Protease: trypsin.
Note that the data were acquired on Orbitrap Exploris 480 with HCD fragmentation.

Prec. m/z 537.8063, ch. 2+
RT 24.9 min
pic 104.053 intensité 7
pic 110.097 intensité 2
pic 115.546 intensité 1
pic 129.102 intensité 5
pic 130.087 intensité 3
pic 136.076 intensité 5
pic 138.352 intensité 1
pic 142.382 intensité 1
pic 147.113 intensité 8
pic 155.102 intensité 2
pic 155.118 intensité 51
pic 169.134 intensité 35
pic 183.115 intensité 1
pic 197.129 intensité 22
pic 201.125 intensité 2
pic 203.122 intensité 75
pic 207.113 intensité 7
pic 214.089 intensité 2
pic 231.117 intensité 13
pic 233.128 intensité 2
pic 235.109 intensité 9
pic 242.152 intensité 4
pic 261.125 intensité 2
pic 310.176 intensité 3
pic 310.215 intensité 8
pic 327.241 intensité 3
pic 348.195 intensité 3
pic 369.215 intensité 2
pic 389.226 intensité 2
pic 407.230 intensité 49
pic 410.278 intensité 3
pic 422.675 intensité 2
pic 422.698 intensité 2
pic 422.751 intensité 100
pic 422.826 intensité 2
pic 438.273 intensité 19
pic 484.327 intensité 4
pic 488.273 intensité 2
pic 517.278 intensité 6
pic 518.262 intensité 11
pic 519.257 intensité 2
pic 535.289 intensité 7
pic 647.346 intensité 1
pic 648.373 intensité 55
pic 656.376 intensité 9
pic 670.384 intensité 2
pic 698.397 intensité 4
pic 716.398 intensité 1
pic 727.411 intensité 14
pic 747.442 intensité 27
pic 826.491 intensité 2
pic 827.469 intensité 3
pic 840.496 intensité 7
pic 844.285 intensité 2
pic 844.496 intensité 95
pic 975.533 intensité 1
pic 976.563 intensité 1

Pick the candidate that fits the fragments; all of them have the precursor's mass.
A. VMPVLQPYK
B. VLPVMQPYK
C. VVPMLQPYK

A; VMPVLQPYK. Matched b and y fragment ions: 11 for A, 7 for B and 7 for C.

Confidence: 99%
Identified fragments: {"y7 2+": 422.751, "y7": 844.496, "a2": 203.122, "y5": 648.373, "y3": 407.230, "int(PV-CO)": 169.134, "y6": 747.442, "int(PV)": 197.129, "int(PVLQ)": 438.273, "b2": 231.117, "y4-NH3": 518.262, "y1": 147.113, "int(PVL)": 310.215, "y4": 535.289, "immonium M": 104.053, "y4-H2O": 517.278, "immonium Y": 136.076, "y1-H2O": 129.102, "int(LQ)": 242.152, "y7-NH3": 827.469, "y1-NH3": 130.087, "y2": 310.176, "int(PY)": 261.125, "int(PY-CO)": 233.128, "y8 2+": 488.273, "y8": 975.533}
Further peaks fit a co-eluting peptide: AYIAGDIVPR/2 at m/z 537.80, with b2 235.109, b3 348.195, y4 484.327, y6 656.376, y7 727.411, y8 840.496